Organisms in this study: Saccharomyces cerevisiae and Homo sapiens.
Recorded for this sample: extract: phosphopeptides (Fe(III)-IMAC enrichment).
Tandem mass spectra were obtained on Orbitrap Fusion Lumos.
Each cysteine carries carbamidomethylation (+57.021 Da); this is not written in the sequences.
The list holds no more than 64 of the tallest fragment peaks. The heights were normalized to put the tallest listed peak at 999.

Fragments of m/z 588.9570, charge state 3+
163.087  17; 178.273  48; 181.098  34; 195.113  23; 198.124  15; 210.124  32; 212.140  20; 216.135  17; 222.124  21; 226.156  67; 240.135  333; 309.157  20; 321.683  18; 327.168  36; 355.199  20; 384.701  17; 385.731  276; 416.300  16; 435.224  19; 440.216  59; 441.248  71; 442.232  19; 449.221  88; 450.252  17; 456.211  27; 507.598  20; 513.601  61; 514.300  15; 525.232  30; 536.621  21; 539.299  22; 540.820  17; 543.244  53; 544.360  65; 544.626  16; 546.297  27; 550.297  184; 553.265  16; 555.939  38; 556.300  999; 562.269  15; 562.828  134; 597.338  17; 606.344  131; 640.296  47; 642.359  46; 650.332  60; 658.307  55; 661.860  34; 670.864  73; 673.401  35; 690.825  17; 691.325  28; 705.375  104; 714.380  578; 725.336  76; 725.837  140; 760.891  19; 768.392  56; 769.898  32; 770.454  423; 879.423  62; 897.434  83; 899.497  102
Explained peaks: y3 +LRK (416.300) | y4 +Q (544.360) | y5 +E (673.401) | y6 +P (770.454) | y6²⁺ (385.731) | y7 +E (899.497) | y7²⁺ (450.252) | y8²⁺ +K (514.300) | y9²⁺ +P (562.828) | y10²⁺ +S (606.344) | y11²⁺ +E (670.864) | y12²⁺ +S (714.380) | y7-H2O²⁺ (441.248) | y10-H2O²⁺ (597.338) | y11-H2O²⁺ (661.860) | y12-H2O²⁺ (705.375) | b2-H3PO4 (240.135) | b3-H3PO4 (327.168) | b4-H3PO4 (456.211) | b5-H3PO4 (543.244) | b6-H3PO4 (640.296) | b7-H3PO4 (768.392) | b7-H3PO4²⁺ (384.701) | b8-H3PO4 (897.434) | b8-H3PO4²⁺ (449.221) | b10-H3PO4²⁺ (562.269) | b13-H3PO4²⁺ (760.891) | parent-H3PO4³⁺ (556.300) | int(KS-H2O) (198.124) | int(KS) (216.135) | int(PK) (226.156) | int(PKE) (355.199) | int(ESPK) (442.232)
Proposed peptide: [+42.0106]-S[+79.9663]KSESPKEPEQLRK, probability 0.80; or [+42.0106]-SKS[+79.9663]ESPKEPEQLRK, probability 0.10; or [+42.0106]-SKSES[+79.9663]PKEPEQLRK, probability 0.05
Localization is not certain.